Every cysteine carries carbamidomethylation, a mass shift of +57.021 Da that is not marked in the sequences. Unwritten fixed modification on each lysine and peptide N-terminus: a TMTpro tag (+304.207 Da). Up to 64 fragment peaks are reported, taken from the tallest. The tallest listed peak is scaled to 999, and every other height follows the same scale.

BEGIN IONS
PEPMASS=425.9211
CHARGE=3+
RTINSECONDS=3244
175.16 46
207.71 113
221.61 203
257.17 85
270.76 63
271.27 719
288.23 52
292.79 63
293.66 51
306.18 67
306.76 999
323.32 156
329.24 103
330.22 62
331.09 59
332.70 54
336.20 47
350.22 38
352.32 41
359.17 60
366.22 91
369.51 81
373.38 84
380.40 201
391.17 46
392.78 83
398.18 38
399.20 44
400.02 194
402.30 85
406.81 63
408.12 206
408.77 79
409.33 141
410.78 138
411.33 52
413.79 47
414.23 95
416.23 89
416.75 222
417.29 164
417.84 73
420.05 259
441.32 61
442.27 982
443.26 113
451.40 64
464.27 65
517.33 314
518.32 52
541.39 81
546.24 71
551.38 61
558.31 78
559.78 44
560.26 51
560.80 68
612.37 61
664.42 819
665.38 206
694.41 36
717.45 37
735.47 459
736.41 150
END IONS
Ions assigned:
y(1) +R 175.16
y(2) +I 288.23
y(3) +Q 416.23
y(4) +T 517.33
y(5) +F 664.42
y(5) 2+ 332.70
y(6) +A 735.47
b(1) +H 442.27
b(1) 2+ 221.61
b(2) +V 541.39
b(2) 2+ 271.27
b(3) +A 612.37
b(3) 2+ 306.76
b(4) 2+ +F 380.40
b(7) 2+ +TQI 551.38
y(6)-H2O 717.45
a(1) 414.23
precursor-H2O 3+ 420.05
b(1) isotope 443.26
y(4) isotope 518.32
y(5) isotope 665.38
y(6) isotope 736.41
First choice: HVAFTQIR (high, 99%)
PTMs: only the fixed ones | Explained intensity: 64% | Bond coverage: 7 of 7 | Source protein: WD40 domain protein beta Propeller (KY5_6051c, A0A291QH76) | Protein's organism: Streptomyces formicae

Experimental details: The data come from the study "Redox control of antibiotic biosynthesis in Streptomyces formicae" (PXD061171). Taxonomy: Streptomyces formicae. Recorded for this sample: material: whole-cell biomass; medium: SFM agar; time: 5 days growth. The proteins were cleaved with trypsin. Instrument used: Orbitrap Eclipse. Fragmentation used: CID. Low-resolution MS/MS; allow 0.5 m/z on fragment masses.